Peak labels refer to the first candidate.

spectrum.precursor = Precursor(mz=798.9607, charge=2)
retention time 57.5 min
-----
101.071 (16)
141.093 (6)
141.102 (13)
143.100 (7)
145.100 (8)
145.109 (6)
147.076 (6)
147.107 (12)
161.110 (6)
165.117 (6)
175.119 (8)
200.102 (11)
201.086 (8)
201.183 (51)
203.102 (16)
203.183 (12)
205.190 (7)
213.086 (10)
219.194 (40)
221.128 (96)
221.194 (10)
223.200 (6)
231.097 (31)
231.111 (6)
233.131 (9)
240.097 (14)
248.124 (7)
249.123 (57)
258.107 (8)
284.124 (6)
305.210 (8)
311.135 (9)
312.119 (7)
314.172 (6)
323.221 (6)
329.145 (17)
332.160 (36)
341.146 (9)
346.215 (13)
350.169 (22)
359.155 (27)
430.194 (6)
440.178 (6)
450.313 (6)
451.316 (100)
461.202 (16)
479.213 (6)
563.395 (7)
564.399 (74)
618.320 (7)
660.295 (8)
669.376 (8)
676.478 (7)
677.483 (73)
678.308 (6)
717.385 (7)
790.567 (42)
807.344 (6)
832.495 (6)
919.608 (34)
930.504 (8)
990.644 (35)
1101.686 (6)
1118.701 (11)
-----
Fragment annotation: 451.316: y1 +K[iTRAQ8plex], 564.399: y2 +L, 677.483: y3 +L, 790.567: y4 +I, 919.608: y5 +E, 990.644: y6 +A, 1118.701: y7 +Q, 249.123: b2 +TF, 350.169: b3 +T, 479.213: b4 +E, 678.308: b6 +QA, 807.344: b7 +E, 1101.686: y7-NH3, 231.111: b2-H2O, 332.160: b3-H2O, 461.202: b4-H2O, 660.295: b6-H2O, 221.128: a2, 200.102: internal QA, 201.086: internal AE, 203.102: internal TE-CO, 213.086: internal TE-H2O, 231.097: internal TE, 240.097: internal EQ-H2O, 258.107: internal EQ, 311.135: internal EQA-H2O, 314.172: internal AEI, 329.145: internal EQA, 341.146: internal TEQ-H2O, 359.155: internal TEQ, 430.194: internal TEQA, 101.071: immonium Q, 305.210: whole tag
Rank 1: TFTEQAEILLK[iTRAQ8plex] (confidence 0.99)
Mods: an iTRAQ 8-plex tag on K11
Chemical formula: C66[13C]7H121N16[15N]O22
Theoretical neutral mass: 1595.9077 Da
Mass error: -0.6 ppm
Share of listed intensity explained: 73%
Bond coverage: 9 of 10

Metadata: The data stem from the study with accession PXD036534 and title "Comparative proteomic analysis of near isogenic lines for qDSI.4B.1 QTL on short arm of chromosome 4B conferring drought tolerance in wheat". Material from Triticum aestivum was analysed. Sample details: strain: near-isogenic line pair qDSI.4B.1-8; material: flag leaf; time: 7 days after anthesis; fraction: 8. Enzymatic digestion was performed using trypsin. The measurements were made on Q Exactive HF.